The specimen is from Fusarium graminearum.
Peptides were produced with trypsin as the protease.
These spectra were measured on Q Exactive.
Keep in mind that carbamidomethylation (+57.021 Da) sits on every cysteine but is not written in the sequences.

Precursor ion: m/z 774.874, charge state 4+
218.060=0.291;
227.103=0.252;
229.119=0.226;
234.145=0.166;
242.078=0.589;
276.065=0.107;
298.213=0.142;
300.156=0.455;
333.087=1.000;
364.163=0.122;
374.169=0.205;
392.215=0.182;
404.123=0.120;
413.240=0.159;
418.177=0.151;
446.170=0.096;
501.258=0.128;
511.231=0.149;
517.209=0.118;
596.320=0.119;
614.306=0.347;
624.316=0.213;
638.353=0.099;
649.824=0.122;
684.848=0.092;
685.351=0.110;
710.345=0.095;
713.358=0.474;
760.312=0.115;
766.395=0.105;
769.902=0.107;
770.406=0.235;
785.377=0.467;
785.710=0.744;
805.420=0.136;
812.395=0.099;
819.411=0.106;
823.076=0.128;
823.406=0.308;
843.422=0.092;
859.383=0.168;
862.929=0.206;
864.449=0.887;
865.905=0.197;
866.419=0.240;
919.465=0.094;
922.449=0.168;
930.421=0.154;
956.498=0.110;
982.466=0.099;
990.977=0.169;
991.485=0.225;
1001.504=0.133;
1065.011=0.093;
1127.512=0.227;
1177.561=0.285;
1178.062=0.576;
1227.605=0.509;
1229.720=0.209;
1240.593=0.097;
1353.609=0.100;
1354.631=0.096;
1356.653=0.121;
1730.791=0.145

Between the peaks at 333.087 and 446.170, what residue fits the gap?
The distance between the peaks is 113.083, which fits the residue mass of leucine or isoleucine (L/I), 113.084.

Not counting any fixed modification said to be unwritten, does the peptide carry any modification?
No.

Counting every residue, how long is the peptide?
Residues: 27.

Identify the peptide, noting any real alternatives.
GCDIALLPEFHLTSWEPEHPEFVSASK
Assignment confidence: very high
Close rivals: none in contention

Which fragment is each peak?
234.145 y2+; 392.215 y4+; 638.353 y6+; 864.449 y8+; 1001.504 y9+; 501.258 y9++; 1227.605 y11+; 614.306 y11++; 1356.653 y12+; 865.905 y15++; 922.449 y16++; 990.977 y17++; 1177.561 y20++; 785.377 y20+++; 823.076 y21+++; 218.060 b2+; 333.087 b3+; 446.170 b4+; 517.209 b5+; 982.466 y17-NH3++; 418.177 a4+; 227.103 int PE; 229.119 int DI; 276.065 int CD; 298.213 int IAL; 300.156 int DIA; 364.163 int PEH; 374.169 int PEF; 413.240 int DIAL; 511.231 int PEFH; 624.316 int PEFHL; 785.710 y20+++ isotope; 823.406 y21+++ isotope; 991.485 y17++ isotope; 1178.062 y20++ isotope